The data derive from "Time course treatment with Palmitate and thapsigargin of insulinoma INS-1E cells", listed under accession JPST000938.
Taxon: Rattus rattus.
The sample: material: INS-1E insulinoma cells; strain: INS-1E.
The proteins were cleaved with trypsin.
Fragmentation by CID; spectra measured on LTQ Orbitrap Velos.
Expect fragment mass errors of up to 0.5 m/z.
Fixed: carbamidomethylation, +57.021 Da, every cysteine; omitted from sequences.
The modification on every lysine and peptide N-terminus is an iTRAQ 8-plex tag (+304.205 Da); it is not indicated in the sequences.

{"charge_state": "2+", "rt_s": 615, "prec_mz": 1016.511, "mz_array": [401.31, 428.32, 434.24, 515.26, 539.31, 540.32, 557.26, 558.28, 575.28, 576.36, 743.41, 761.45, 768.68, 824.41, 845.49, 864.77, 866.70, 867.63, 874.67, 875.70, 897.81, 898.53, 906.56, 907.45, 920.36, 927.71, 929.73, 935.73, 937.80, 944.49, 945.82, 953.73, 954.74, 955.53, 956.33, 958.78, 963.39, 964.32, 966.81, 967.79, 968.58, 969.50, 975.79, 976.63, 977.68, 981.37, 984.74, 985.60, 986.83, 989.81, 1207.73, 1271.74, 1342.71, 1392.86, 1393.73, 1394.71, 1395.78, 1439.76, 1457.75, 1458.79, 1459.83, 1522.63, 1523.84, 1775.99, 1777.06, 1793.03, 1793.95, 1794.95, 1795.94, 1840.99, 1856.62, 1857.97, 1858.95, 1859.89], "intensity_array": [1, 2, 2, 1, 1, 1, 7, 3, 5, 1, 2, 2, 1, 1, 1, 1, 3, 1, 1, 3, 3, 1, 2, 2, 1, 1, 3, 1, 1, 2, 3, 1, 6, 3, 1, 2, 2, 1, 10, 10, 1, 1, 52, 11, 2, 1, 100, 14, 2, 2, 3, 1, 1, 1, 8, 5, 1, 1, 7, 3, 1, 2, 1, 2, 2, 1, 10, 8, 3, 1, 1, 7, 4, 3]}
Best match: EKEM(ox)EADERDR
Confidence in the match: 90%
PTMs: oxidation on M4 | Formula: C68[13C]14H138N24[15N]2O31S | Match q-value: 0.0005 | Residues whose order the peaks leave open: E1-K2, E3-D7, E8-D10
Labelled peaks:
- y4, 575.28
- b2, 866.70
- b7, 1457.75
- b10, 1857.97
- b10 2+, 929.73
- y4-H2O, 557.26
- y4 13C, 576.36
- b2 13C, 867.63
- b7 13C, 1458.79
- b10 13C, 1858.95